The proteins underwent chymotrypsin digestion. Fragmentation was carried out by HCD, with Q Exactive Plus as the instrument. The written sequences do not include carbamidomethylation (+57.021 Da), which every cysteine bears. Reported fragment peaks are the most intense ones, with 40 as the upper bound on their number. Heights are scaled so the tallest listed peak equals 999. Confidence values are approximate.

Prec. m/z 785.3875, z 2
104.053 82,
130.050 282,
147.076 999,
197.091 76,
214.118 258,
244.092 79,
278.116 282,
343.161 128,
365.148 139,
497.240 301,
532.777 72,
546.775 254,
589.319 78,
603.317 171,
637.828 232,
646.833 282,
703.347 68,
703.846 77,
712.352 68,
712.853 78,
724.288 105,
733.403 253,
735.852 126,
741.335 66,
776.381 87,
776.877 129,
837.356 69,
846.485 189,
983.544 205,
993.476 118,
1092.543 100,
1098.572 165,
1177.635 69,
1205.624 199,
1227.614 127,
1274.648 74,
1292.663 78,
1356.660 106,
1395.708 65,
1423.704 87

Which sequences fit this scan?
VNEEDHLRVISMQ (prob. 99%)

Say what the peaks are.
{"104.05": "Imm-M", "130.05": "y1-NH3", "147.08": "y1", "197.09": "b2-NH3", "214.12": "b2", "244.09": "internal NE", "278.12": "y2", "343.16": "b3", "365.15": "y3", "497.24": "b8++", "546.78": "b9++", "603.32": "b10++", "637.83": "b11-H2O++", "646.83": "b11++", "703.35": "b12-H2O++", "703.85": "b12-NH3++", "712.35": "b12++", "712.85": "b12++ 13C", "724.29": "b6", "733.40": "y6", "735.85": "y12++", "776.38": "prec-H2O++", "776.88": "prec-NH3++", "846.49": "y7", "983.54": "y8", "993.48": "b8", "1092.54": "b9", "1098.57": "y9", "1177.64": "a10", "1205.62": "b10", "1227.61": "y10", "1274.65": "b11-H2O", "1292.66": "b11", "1356.66": "y11", "1395.71": "a12", "1423.70": "b12"}

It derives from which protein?
Creatine kinase B-type (CKB, P12277), residues 229 to 241.